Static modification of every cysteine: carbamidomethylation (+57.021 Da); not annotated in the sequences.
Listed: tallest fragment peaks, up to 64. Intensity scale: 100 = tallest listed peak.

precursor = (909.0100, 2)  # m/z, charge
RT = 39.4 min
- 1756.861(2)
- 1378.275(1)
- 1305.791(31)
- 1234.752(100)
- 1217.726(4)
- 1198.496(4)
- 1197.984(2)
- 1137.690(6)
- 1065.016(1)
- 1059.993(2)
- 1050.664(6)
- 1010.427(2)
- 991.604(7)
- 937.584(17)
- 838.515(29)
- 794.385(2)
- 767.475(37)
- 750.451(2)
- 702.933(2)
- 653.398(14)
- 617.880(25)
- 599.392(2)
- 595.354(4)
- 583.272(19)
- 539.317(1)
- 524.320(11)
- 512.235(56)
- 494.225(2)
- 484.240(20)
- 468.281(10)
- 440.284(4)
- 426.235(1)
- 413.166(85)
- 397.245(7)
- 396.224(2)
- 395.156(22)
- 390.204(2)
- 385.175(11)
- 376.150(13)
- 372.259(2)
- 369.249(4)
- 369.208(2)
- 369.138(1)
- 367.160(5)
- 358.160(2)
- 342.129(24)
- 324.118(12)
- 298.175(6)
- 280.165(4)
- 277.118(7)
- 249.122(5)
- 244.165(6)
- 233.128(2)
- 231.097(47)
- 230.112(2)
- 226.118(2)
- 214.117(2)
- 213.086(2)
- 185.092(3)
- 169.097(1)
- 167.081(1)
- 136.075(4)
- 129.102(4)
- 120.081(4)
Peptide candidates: {"(-17.03)-QETAVAPSLVAPALNKPK": "99%"}
PTMs: cyclisation to pyroglutamate on the N-terminus
Precursor mass error: -2.2 ppm
Explained intensity: 88%
From protein: Microtubule-associated protein RP/EB family member 1 (MAPRE1, Q15691)
Residues: 133-150
Protein's organism: Homo sapiens
Residues whose order the peaks leave open: Q1-T3, P12-A13, L14-N15, P17-K18
Fragment assignments: 129.10 -> y1-18, 167.08 -> int PS-18, 169.10 -> int AP, 185.09 -> int PS, 213.09 -> a2, 231.10 -> int ET, 244.17 -> y2, 280.17 -> int PSL-18, 298.18 -> int PSL, 324.12 -> b3-18, 342.13 -> b3, 372.26 -> y3, 385.18 -> a4, 395.16 -> b4-18, 396.22 -> int PALN, 397.25 -> int PSLV, 413.17 -> b4, 468.28 -> int PSLVA, 484.24 -> a5, 494.23 -> b5-18, 512.24 -> b5, 524.32 -> int PALNK, 583.27 -> b6, 599.39 -> y5, 617.88 -> y12^2, 653.40 -> y13^2, 702.93 -> y14^2, 750.45 -> y7-17, 767.48 -> y7, 838.52 -> y8, 937.58 -> y9, 1050.66 -> y10, 1137.69 -> y11, 1217.73 -> y12-17, 1234.75 -> y12, 1305.79 -> y13

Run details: The sample material stems from Homo sapiens. Peptide fragmentation: HCD.